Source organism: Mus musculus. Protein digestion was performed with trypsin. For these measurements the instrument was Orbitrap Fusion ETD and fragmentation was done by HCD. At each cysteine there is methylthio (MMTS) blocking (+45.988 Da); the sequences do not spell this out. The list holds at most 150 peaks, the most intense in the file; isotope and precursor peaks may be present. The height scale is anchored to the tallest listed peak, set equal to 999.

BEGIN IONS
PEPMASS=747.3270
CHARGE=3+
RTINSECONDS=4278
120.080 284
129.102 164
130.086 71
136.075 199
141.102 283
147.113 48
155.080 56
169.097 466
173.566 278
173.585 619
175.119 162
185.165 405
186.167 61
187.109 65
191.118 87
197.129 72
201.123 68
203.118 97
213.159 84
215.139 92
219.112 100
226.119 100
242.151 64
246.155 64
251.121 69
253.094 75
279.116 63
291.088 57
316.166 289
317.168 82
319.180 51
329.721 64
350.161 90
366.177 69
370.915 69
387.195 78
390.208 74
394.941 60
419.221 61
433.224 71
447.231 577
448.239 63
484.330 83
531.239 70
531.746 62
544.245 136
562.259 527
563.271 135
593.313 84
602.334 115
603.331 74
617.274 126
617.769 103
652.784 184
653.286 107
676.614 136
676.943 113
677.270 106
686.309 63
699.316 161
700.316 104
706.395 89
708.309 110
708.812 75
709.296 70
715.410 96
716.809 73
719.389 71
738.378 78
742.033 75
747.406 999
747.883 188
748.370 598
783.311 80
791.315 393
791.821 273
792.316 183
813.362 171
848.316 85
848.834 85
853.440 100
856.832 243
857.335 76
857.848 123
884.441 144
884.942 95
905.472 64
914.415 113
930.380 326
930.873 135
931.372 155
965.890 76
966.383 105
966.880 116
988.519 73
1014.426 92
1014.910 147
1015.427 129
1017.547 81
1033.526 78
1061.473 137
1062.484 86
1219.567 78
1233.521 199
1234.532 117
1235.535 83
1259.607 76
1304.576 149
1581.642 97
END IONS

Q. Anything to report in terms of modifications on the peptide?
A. Yes. Modification list: deamidation on N16.

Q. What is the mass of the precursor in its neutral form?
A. Take the m/z, subtract 1.00728, multiply what remains by 3, and you get 2238.959 Da.

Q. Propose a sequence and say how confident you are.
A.
* VIPAFMCQAGDFTNHN[Deamidated]GTGGR, 0.99

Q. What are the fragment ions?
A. 120.080 = immonium F, 141.102 = internal PA-CO, 169.097 = internal PA, 175.119 = y1, 185.165 = a2, 186.167 = a2 isotope, 191.118 = internal AF-CO, 213.159 = b2, 219.112 = internal AF, 251.121 = internal FM-CO, 253.094 = internal HN[Deamidated], 279.116 = internal FM, 316.166 = internal PAF, 317.168 = internal PAF isotope, 350.161 = y7++, 390.208 = y4, 447.231 = y5, 448.239 = y5 isotope, 531.239 = y10++, 531.746 = y10++ isotope, 544.245 = y6-H2O, 562.259 = y6, 617.274 = y12++, 652.784 = y13++, 653.286 = y13++ isotope, 676.614 = y19+++, 676.943 = y19+++ isotope, 699.316 = y7, 700.316 = y7 isotope, 708.309 = y14-NH3++, 708.812 = y14-NH3++ isotope, 716.809 = y14++, 791.315 = y15++, 791.821 = y15++ isotope, 792.316 = y15++ 2nd isotope, 813.362 = y8, 848.316 = y16-NH3++, 856.832 = y16++, 857.335 = y16++ isotope, 914.415 = y9, 930.380 = y17++, 965.890 = y18++, 966.383 = y18++ isotope, 966.880 = y18++ 2nd isotope, 1014.426 = y19++, 1061.473 = y10, 1062.484 = y10 isotope, 1233.521 = y12, 1234.532 = y12 isotope, 1235.535 = y12 2nd isotope, 1304.576 = y13, 1581.642 = y15